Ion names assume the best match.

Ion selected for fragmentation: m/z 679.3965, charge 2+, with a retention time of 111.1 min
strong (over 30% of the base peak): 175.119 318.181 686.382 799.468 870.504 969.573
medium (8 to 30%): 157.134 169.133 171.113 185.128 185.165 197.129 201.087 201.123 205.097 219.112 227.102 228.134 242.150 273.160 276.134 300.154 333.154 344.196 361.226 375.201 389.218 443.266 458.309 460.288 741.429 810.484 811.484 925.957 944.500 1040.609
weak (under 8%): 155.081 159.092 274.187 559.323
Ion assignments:
ion	m/z
y1	175.119
y4	460.288
y6	686.382
y7	799.468
y8	870.504
y9	969.573
y10	1040.609
b2	171.113
b3	318.181
b4	389.218
b6	559.323
y4-NH3	443.266
a4	361.226
int(AL-CO)	157.134
int(AL)	185.128
int(GF)	205.097
int(FA)	219.112
int(PE)	227.102
int(AVA)	242.150
int(GFA)	276.134
int(GFAV)	375.201
Candidates, best first:
1. LGFAVALPETIAR	99%
Mods: none
Chemical formula: C63H104N16O17
Calculated monoisotopic mass: 1356.7765 Da
Precursor mass error: +1.4 ppm
From protein: threonine-phosphate decarboxylase (cobC, Q3V7J2)
Species: Ruegeria pomeroyi
Precursor neutral mass: 1356.778 Da
Stretches of unproven order: L1-G2, P8-E9, T10-A12

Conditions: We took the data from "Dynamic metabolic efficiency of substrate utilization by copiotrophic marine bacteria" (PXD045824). Organisms in this study: Alteromonas macleodii and Ruegeria pomeroyi DSS-3. Sample conditions: strain: DSS-3; material: cells; medium: acetate. Digestion was done with trypsin. What were the spectra measured on? Orbitrap Fusion.